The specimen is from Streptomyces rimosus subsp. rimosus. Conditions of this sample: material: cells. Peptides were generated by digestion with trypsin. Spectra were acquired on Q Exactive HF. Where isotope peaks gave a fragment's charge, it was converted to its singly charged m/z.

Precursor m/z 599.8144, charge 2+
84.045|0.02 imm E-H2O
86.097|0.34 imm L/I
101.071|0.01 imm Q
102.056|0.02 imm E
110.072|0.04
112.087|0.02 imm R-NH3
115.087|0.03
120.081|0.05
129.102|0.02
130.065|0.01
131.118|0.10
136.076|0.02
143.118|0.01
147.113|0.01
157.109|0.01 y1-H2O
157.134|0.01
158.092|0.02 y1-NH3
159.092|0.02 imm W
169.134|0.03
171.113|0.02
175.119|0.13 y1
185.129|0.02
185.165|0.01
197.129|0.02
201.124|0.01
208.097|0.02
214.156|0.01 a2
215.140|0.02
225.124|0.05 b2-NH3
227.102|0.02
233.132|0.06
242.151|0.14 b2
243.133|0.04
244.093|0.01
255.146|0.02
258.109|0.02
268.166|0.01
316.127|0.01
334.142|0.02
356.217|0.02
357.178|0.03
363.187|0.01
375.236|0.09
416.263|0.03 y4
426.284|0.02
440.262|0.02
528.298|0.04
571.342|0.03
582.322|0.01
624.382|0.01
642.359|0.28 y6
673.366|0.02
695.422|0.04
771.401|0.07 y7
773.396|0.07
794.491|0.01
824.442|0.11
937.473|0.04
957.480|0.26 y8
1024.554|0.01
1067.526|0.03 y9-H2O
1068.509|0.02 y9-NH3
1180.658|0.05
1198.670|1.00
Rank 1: LQWEPEVAAR - 0.99
Modifications: none | Chemical formula: C54H83N15O16 | Calculated mass: 1197.6142 Da | Precursor error: +0.0 ppm | Bonds covered: 5 of 9 | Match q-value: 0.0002 | Protein: dTDP-glucose 4,6-dehydratase (strE2, A0ABY3YWX4) | Protein positions: 295-304 | Organism: Streptomyces rimosus | Order taken from the database: L1-Q2, P5-E6, V7-A9